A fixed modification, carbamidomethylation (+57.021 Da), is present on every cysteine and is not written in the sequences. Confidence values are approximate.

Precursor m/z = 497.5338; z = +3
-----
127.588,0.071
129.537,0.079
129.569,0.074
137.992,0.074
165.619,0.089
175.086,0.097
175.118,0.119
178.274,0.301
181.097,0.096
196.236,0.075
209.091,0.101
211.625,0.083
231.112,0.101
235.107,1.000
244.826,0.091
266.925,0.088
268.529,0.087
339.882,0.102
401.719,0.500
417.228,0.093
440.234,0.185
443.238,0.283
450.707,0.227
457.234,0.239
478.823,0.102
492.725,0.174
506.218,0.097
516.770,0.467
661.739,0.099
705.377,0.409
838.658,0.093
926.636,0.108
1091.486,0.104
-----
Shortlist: not identified

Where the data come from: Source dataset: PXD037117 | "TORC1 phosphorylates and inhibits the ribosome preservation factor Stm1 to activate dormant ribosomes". Organisms in this study: Saccharomyces cerevisiae and Homo sapiens. The sample: extract: phosphopeptides (Fe(III)-IMAC enrichment). The measurements were made on Orbitrap Fusion Lumos.